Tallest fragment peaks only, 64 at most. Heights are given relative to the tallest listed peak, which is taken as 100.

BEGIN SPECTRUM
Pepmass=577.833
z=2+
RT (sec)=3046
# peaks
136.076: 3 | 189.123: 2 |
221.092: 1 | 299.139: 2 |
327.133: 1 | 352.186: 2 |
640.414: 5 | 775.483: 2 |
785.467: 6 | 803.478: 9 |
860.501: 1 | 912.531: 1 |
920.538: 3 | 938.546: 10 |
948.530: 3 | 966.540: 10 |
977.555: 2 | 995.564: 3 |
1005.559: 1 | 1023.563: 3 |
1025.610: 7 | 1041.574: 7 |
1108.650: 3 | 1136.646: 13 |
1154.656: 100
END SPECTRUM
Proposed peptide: ELRLKYYGL (99%)
Calculated monoisotopic mass: 1153.6495 Da
Share of listed intensity explained: 83%
Bonds covered: 6 of 8
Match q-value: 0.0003
Organism: Homo sapiens
Stretches of unproven order: R3-K5
Identified fragments:
136.076: imm. Y
189.123: y_2
352.186: y_3
640.414: b_5
775.483: a_6
785.467: b_6-H2O
803.478: b_6
912.531: y_7
938.546: a_7
948.530: b_7-H2O
966.540: b_7
995.564: a_8
1005.559: b_8-H2O
1023.563: b_8
1025.610: y_8
1154.656: precursor

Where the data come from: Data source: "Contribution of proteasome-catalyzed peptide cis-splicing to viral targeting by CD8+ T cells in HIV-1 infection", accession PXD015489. The biological source of the sample is Homo sapiens. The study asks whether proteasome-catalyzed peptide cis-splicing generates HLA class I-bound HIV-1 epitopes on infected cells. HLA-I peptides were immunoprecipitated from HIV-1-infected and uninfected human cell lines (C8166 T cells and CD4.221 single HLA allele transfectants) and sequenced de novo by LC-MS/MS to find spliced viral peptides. Sample conditions: strain: C8166; material: T cell line cells; treatment: uninfected; extract: HLA class I-bound peptides (W6/32 immunoprecipitation). The samples were not digested with a protease. Tandem mass spectra were obtained on Orbitrap Fusion Lumos.